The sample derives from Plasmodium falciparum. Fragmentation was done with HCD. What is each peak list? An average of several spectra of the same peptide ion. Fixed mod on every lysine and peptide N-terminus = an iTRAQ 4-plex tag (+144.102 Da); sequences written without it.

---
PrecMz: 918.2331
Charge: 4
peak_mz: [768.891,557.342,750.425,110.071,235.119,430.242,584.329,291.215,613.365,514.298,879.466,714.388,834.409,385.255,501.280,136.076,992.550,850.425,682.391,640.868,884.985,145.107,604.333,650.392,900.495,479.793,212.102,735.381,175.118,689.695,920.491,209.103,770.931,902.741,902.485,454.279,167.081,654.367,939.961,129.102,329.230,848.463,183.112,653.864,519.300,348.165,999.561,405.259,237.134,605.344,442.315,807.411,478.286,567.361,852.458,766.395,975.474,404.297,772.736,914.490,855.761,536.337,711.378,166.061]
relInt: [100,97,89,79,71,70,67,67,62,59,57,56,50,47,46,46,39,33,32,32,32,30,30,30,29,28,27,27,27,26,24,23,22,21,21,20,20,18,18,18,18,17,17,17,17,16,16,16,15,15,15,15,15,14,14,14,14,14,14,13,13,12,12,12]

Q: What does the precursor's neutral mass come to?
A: 3668.903 Da, where the mass equals 4 times (m/z − 1.00728).

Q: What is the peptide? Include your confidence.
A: AILDIERPDLM(ox)IYEPHFTYSLLEHVELPR
Confidence in the match: very strong

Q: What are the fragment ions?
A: {"imm H": 110.071, "imm Y": 136.076, "intact tag": 145.107, "y1": 175.118, "internal PH": 235.119, "internal HV": 237.134, "b2": 329.230, "y3": 385.255, "b3": 442.315, "b7 2+": 478.286, "y4": 514.298, "b4": 557.342, "b9 2+": 584.329, "y5": 613.365, "b10 2+": 640.868, "b16 3+": 689.695, "b11 2+": 714.388, "y6": 750.425, "b12 2+": 770.931, "b13 2+": 852.458, "b20 3+": 855.761, "y7": 879.466, "y8": 992.550}